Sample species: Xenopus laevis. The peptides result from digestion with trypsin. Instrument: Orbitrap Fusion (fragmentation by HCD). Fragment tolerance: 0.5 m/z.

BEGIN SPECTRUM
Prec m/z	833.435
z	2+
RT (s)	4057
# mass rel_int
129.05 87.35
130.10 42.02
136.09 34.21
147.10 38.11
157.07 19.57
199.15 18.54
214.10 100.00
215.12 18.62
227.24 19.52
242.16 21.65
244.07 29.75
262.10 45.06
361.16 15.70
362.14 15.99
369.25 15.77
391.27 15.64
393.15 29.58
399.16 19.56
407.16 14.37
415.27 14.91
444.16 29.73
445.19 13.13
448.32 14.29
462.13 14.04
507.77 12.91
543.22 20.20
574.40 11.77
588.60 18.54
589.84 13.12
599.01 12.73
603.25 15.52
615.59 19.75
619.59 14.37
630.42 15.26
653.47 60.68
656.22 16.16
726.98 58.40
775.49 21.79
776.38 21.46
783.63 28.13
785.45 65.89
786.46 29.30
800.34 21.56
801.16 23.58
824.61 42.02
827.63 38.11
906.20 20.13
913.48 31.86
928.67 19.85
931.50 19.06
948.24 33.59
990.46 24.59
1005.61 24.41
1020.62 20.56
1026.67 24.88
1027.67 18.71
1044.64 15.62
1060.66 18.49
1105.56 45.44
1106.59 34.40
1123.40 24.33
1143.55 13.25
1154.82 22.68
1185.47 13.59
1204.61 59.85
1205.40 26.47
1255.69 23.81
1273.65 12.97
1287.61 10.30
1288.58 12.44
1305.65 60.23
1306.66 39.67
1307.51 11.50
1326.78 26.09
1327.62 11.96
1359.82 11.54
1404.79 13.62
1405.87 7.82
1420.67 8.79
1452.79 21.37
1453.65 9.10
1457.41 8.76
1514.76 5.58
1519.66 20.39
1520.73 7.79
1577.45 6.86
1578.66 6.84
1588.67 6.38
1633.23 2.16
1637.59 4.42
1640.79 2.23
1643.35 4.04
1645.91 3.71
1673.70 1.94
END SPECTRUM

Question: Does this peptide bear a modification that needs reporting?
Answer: No modifications to list.

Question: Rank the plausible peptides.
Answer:
#1 VNFTVDQIRSIMDK | very strong

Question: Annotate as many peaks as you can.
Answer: 129.05 = y1-H2O, 147.10 = y1, 214.10 = b2, 244.07 = y2-H2O, 262.10 = y2, 361.16 = b3, 393.15 = y3, 444.16 = b4-H2O, 462.13 = b4, 543.22 = b5-H2O, 653.47 = y11 2+, 726.98 = y12 2+, 824.61 = p-H2O 2+, 990.46 = y8, 1105.56 = y9, 1106.59 = y9 isotope, 1143.55 = b10-NH3, 1204.61 = y10, 1255.69 = b11-H2O, 1273.65 = b11, 1287.61 = y11-H2O, 1305.65 = y11, 1306.66 = y11 isotope, 1404.79 = b12, 1405.87 = b12 isotope, 1452.79 = y12, 1453.65 = y12 isotope, 1519.66 = b13, 1520.73 = b13 isotope

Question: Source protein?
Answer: Elongation factor 2 (eef2.1.L, Q7ZXP8), residues 2 to 15 (shared; other genes: 1).

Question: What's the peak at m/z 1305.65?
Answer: The ion observed at m/z 1305.65 is y11. It represents the last 11 residues (TVDQIRSIMDK), charge 1+.

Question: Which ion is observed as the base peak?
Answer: m/z 214.10 is b2: the first 2 residues (VN), charge 1+.